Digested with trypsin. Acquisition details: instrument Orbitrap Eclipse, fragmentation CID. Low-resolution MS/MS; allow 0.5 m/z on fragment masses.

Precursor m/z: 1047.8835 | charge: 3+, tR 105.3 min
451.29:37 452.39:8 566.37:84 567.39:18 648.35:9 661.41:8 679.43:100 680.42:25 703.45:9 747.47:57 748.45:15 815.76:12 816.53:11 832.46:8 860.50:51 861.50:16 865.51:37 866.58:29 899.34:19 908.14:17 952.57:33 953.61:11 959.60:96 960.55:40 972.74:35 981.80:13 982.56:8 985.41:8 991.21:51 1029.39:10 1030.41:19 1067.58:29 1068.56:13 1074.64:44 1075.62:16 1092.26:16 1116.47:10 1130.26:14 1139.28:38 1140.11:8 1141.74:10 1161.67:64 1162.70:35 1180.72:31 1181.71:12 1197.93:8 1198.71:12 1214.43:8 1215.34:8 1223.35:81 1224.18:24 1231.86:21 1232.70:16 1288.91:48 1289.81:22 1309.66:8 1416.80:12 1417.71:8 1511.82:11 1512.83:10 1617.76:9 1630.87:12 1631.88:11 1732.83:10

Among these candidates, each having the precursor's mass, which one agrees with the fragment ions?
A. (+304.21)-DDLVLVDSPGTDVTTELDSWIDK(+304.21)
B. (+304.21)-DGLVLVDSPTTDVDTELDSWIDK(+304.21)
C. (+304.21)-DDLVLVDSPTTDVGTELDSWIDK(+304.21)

A - (+304.21)-DDLVLVDSPGTDVTTELDSWIDK(+304.21). In terms of matched b and y ions, the counts are 21 for A, 8 for B and 18 for C.

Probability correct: 0.99
Ion assignments: y1 (451.29); y1 iso1 (452.39); y2 (566.37); y2 iso1 (567.39); b3 (648.35); y3-H2O (661.41); y3 (679.43); y3 iso1 (680.42); b4 (747.47); b4 iso1 (748.45); b5 (860.50); b5 iso1 (861.50); y4 (865.51); b15-H2O 2+ (908.14); y5 (952.57); y5 iso1 (953.61); b6 (959.60); b6 iso1 (960.55); b16-H2O 2+ (972.74); b16 2+ (981.80); y15 2+ (991.21); y6 (1067.58); y6 iso1 (1068.56); b7 (1074.64); b7 iso1 (1075.62); y17 2+ (1092.26); b19-H2O 2+ (1130.26); b19 2+ (1139.28); y18 2+ (1141.74); b8 (1161.67); b8 iso1 (1162.70); y7 (1180.72); y7 iso1 (1181.71); b20-H2O 2+ (1223.35); b21 2+ (1288.91); y8 (1309.66); b11 (1416.80); b11 iso1 (1417.71); y10 (1511.82); y10 iso1 (1512.83); b13 (1630.87); b13 iso1 (1631.88)